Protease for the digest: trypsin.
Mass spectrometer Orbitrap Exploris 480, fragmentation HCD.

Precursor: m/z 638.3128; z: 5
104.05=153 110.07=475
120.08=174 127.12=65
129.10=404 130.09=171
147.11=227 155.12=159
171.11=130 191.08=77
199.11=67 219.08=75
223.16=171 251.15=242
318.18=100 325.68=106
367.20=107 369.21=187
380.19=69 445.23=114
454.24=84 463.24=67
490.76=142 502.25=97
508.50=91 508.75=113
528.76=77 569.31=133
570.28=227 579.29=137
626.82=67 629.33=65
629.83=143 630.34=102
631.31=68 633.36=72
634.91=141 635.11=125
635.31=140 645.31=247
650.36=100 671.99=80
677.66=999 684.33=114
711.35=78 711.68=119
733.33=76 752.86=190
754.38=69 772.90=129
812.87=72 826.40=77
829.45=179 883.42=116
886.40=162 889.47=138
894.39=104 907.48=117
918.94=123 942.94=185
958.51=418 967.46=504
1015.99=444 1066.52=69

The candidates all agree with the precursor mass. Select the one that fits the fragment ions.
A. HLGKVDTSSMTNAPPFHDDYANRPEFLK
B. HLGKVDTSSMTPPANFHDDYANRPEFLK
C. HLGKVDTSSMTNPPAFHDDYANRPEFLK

HLGKVDTSSMTPPANFHDDYANRPEFLK, listed as B. Match counts for b and y ions: 18 for A, 22 for B and 18 for C.

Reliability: very high
Annotation: y17+++ = 677.66, y16++ = 967.46, immonium H = 110.07, y17++ = 1015.99, y1-H2O+ = 129.10, y16+++ = 645.31, b2+ = 251.15, y1+ = 147.11, b11-H2O++ = 570.28, y12++ = 752.86, immonium F = 120.08, y1-NH3+ = 130.09, a2+ = 223.16, immonium M = 104.05, prec-NH3^5 = 634.91, prec-NH3^5 2nd isotope = 635.31, b11++ = 579.29, y9++ = 569.31, internal-LG = 171.11, prec-NH3^5 isotope = 635.11, y15++ = 918.94, y18+++ isotope = 711.68, y14++ = 883.42, y11++ = 684.33, b7-H2O++ = 367.20, b6++ = 325.68, b6+ = 650.36, y12+++ = 502.25, b9-H2O++ = 454.24, y18+++ = 711.35, y13++ = 826.40, b10++ = 528.76, internal-SM-CO = 191.08, internal-SM = 219.08, y5+ = 633.36, internal-PPAN = 380.19, y18++ = 1066.52, b9++ = 463.24, y10++ = 626.82, internal-TP = 199.11